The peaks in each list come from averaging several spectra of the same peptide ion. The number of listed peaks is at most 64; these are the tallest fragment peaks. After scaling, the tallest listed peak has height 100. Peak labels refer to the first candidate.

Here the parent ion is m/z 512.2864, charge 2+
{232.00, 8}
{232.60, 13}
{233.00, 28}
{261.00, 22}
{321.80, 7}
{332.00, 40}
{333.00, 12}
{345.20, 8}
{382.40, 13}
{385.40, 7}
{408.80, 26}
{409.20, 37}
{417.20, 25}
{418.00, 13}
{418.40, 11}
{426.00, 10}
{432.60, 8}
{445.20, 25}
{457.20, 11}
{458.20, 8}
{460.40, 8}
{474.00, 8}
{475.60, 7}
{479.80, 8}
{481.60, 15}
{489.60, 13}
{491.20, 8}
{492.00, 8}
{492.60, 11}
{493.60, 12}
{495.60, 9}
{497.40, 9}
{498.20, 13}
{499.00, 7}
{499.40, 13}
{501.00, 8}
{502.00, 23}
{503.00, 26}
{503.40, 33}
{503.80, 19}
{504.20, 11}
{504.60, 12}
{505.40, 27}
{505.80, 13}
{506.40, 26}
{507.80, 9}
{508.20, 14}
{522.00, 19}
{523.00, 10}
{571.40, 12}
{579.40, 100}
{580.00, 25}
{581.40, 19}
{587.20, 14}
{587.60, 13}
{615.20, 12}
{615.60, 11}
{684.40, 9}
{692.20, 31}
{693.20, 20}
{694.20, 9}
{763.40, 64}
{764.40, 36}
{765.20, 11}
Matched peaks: y(2) = 321.80; y(3) = 409.20; y(4) = 522.00; y(5) = 579.40; y(6) = 692.20; y(7) = 763.40; b(2) = 261.00; b(3) = 332.00; b(4) = 445.20; b(5) = 502.00; b(6) = 615.20; a(2) = 233.00; p-H2O^2 = 503.40; y(7) M+1 = 764.40
Call: IFAIGLSM[Oxidation]R
Assignment confidence: 99%
Mods: oxidation on M8
Monoisotopic mass: 1022.5583 Da
Matched intensity: 43%
Bond coverage: 6 of 8

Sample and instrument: The biological source of the sample is Danio rerio. MS/MS fragmentation: CID. Fragment m/z values are accurate only to about 0.5.